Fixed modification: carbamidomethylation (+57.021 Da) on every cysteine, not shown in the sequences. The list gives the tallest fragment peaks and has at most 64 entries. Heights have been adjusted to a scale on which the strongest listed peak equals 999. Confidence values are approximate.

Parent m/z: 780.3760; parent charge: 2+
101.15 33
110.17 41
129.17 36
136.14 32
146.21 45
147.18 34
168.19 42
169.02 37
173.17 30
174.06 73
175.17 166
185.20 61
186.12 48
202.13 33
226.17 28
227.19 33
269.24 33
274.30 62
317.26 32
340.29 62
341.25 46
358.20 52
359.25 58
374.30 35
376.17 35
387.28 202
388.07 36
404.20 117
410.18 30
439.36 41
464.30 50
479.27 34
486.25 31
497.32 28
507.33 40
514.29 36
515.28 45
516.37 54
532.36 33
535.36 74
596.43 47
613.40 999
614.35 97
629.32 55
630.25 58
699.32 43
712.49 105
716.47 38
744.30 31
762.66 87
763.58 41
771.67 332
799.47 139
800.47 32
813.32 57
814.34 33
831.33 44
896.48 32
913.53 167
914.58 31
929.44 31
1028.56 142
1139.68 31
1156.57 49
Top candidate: QGW(diox)QDNSVPELVR - 90%
Modifications: dioxidation on W3 | Theoretical neutral mass: 1558.7376 Da | Explained intensity: 69% | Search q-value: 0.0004 | Taxon: Salmonella phage | Neutral mass: 1558.737 Da
Labelled peaks: y1 (175.17), y2 (274.30), y3 (387.28), y4 (516.37), y5 (613.40), y6 (712.49), y7 (799.47), y8 (913.53), y9 (1028.56), y12^2+ (716.47), b2 (186.12), b3 (404.20), b4 (532.36), y5-NH3 (596.43), y8-NH3 (896.48), y10-NH3 (1139.68), b2-H2O (168.19), b4-H2O (514.29), b4-NH3 (515.28), b5-H2O (629.32), b5-NH3 (630.25), b6-NH3 (744.30), b7-NH3 (831.33), b8-H2O (929.44), a1 (101.15), a3 (376.17), prec-H2O^2+ (771.67), y5 isotope (614.35), y7 isotope (800.47), y8 isotope (914.58)

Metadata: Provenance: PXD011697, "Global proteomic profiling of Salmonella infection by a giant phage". Sample origin: Salmonella phage SPN3US. Conditions of this sample: material: cells; medium: M9CA medium with glucose. Protease: trypsin. Data were collected on Orbitrap Fusion Lumos. Low-resolution MS/MS; allow 0.5 m/z on fragment masses.